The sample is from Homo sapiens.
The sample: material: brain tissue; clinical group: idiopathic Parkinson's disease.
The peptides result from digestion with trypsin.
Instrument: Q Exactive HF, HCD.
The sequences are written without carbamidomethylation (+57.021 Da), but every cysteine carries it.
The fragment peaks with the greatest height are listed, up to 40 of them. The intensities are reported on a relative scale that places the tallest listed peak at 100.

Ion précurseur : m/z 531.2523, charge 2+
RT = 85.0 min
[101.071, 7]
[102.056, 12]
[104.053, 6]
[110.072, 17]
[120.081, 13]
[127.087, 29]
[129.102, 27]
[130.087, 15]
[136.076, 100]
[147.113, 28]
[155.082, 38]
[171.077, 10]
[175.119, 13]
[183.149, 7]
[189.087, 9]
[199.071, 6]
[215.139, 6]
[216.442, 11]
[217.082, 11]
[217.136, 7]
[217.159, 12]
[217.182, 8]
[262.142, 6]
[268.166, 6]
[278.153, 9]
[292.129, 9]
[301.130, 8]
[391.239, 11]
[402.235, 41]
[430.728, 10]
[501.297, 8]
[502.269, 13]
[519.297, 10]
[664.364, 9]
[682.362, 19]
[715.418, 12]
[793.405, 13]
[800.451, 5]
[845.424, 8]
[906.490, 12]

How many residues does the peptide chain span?
It contains 8 residues.

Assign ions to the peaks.
101.07 immonium Q, 102.06 a1, 104.05 immonium M, 129.10 y1-H2O, 130.09 y1-NH3, 136.08 immonium Y, 147.11 y1, 189.09 a2, 199.07 b2-H2O, 217.08 b2, 278.15 y2, 292.13 int. YQ, 391.24 y3, 502.27 y4-NH3, 519.30 y4, 682.36 y5, 845.42 y6

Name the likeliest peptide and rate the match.
ESYYQLMK (near certain)
Likely interfering peptide: GPLEYVPSAK/2 at m/z 530.79, with 155.08 b2, 268.17 b3, 402.24 y4, 664.36 y6, 793.41 y7, 906.49 y8